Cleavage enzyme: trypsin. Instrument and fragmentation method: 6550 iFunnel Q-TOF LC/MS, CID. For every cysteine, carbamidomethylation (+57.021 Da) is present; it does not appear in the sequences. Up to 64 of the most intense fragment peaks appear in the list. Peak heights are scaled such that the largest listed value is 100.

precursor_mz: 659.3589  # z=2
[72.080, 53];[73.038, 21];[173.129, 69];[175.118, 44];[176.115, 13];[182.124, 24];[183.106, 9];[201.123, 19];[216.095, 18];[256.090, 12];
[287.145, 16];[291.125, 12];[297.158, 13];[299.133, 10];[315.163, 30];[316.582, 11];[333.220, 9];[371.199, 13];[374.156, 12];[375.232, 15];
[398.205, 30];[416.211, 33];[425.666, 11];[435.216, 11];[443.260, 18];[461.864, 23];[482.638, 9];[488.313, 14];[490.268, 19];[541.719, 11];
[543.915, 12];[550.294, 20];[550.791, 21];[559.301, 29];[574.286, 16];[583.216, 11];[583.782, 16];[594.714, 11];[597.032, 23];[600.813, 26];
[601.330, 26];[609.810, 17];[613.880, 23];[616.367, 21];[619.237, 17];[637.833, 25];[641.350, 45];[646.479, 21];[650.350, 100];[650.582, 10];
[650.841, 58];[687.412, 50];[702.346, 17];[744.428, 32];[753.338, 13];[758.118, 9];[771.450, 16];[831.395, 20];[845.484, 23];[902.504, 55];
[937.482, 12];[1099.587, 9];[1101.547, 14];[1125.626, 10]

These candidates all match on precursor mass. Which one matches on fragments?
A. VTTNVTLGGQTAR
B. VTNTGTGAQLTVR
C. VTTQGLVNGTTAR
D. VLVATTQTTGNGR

B = VTNTGTGAQLTVR.

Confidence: 99%
Ions assigned: 175.118 [y1], 375.232 [y3], 488.313 [y4], 616.367 [y5], 687.412 [y6], 744.428 [y7], 845.484 [y8], 902.504 [y9], 559.301 [y11++], 201.123 [b2], 315.163 [b3], 416.211 [b4], 574.286 [b6], 702.346 [b8], 1099.587 [y11-H2O], 550.294 [y11-H2O++], 550.791 [y11-NH3++], 600.813 [y12-H2O++], 297.158 [b3-H2O], 398.205 [b4-H2O], 173.129 [a2], 650.350 [precursor-H2O++], 650.841 [precursor-NH3++], 216.095 [TN internal], 72.080 [imm(V)]